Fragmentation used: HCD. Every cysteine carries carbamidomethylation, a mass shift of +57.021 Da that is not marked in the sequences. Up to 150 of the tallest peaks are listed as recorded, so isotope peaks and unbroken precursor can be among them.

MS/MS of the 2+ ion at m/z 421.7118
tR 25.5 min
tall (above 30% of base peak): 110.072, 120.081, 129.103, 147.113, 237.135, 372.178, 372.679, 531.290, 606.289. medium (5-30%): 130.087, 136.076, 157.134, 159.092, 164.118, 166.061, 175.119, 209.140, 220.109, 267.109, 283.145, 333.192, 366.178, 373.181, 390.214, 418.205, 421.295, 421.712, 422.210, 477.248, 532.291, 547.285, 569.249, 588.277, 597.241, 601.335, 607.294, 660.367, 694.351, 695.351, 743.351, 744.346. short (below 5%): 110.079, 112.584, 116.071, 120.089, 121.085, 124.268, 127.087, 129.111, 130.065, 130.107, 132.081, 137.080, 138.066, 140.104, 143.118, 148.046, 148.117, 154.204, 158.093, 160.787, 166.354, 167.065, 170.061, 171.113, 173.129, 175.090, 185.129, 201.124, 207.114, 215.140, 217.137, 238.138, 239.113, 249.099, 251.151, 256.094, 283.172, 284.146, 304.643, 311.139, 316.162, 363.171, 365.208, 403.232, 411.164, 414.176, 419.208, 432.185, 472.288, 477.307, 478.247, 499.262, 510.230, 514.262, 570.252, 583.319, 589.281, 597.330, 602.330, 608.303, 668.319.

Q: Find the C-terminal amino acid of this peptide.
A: It is lysine (K).

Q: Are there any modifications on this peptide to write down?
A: No, none to report.

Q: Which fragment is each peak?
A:
y1	147.11
y2	333.19
y3	390.21
y4	477.25
y5	606.29
y6	743.35
y6 2+	372.18
b2	237.14
b3	366.18
b5	510.23
y1-H2O	129.10
y1-NH3	130.09
y2-NH3	316.16
y5-H2O	588.28
y6-H2O 2+	363.17
a2	209.14
p 2+	421.71
internal HE-CO	239.11
internal HE-H2O	249.10
internal HE	267.11
internal HESG	411.16
Imm-H	110.07
Imm-W	159.09
y1 iso1	148.12
b2 iso1	238.14
y6 2+ iso1	372.68
y6 2+ iso2	373.18
p 2+ iso1	422.21
y4 iso1	478.25
y5-H2O iso1	589.28
y5 iso1	607.29

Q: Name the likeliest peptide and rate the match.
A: VHESGWK (confidence 99%)

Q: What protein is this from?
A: Left-right determination factor 1 (LEFTY1, O75610), residues 170 to 176 (not unique: other genes encoding it, 1).

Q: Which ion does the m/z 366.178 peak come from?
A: m/z 366.178 is labelled b3, which refers to the first 3 residues (VHE), charge 1+.

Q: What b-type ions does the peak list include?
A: b2, b3 and b5.